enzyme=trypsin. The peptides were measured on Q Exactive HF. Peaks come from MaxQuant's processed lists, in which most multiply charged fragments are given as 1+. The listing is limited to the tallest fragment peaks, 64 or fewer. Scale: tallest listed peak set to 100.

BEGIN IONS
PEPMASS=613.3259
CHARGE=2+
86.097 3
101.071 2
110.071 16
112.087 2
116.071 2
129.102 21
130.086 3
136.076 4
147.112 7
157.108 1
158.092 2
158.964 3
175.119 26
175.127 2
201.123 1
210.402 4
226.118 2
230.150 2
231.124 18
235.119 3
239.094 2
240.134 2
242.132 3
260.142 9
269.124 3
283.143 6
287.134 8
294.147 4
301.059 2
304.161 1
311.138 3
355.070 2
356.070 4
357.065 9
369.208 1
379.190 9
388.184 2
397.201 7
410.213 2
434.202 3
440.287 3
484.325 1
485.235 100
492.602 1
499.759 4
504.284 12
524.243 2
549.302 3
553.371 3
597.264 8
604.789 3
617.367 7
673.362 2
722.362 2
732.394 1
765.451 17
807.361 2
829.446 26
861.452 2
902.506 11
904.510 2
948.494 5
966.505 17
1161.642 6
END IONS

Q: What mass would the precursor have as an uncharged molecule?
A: Neutral mass = 2 × (m/z − 1.00728) = 1224.637 Da.

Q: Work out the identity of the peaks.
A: 147.112 y1 | 294.147 y2 | 504.284 y4 | 617.367 y5 | 732.394 y6 | 829.446 y7 | 966.505 y8 | 260.142 b2 | 397.201 b3 | 722.362 b6 | 410.213 b7++ | 129.102 y1-H2O | 130.086 y1-NH3 | 230.150 y2-CH4SO | 440.287 y4-CH4SO | 553.371 y5-CH4SO | 765.451 y7-CH4SO | 902.506 y8-CH4SO | 948.494 y8-H2O | 242.132 b2-H2O | 379.190 b3-H2O | 369.208 a3 | 86.097 L/I immonium | 110.071 H immonium

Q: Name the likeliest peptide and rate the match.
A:
  MKHPDLPLM[Oxidation]K [99%]

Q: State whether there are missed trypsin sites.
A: It contains 1, located after K2.

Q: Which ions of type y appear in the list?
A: y1, y2, y4, y5, y6, y7 and y8.

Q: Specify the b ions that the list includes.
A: b2, b3, b6 and b7.

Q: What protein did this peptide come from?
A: Heme-copper oxidase subunit I (coxA2, A0A060HMB4), residues 195 to 204 (shared; other genes: 1).